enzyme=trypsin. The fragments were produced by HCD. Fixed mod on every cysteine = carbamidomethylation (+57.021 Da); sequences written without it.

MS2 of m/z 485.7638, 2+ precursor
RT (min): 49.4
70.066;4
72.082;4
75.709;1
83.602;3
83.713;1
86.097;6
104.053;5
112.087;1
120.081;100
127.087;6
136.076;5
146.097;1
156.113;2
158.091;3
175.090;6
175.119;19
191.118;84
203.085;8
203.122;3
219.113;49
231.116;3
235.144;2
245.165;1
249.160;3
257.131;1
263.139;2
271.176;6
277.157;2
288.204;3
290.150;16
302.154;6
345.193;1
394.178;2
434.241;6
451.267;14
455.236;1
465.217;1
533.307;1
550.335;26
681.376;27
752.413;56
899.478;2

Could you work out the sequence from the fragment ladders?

At charge 2+, a precursor m/z of 485.7638 gives a neutral mass of 969.513 Da.

y ladder as read from the C-terminus, with water plus a proton (19.018) as the base:
y1 175.119: +156.101 = R
y2 288.204: +113.085 = L/I
y3 451.267: +163.063 = Y
y4 550.335: +99.068 = V
y5 681.376: +131.041 = M
y6 752.413: +71.037 = A
y7 899.478: +147.065 = F
The last y ion falls 71.04 short of MH+, which corresponds to A

b series, read from the N-terminus, beginning at a proton (1.007):
b2 219.113: +218.106 = tentatively A + F, order unknown
b3 290.150: +71.037 = A

The match is AFAMVYLR (calculated mass 969.511 Da). These steps cannot tell L from I.

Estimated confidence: secure, 99%
Marked peaks:
V immonium 72.082
L/I immonium 86.097
M immonium 104.053
R-NH3 immonium 112.087
F immonium 120.081
Y immonium 136.076
y1-NH3 158.091
internal-AM-CO 175.090
y1 175.119
a2 191.118
internal-AM 203.085
internal-MV-CO 203.122
b2 219.113
internal-MV 231.116
internal-VY-CO 235.144
internal-YL-CO 249.160
internal-VY 263.139
y2-NH3 271.176
internal-YL 277.157
y2 288.204
b3 290.150
internal-AMV 302.154
internal-MVY 394.178
y3-NH3 434.241
y3 451.267
internal-AMVY 465.217
y4-NH3 533.307
y4 550.335
y5 681.376
y6 752.413
y7 899.478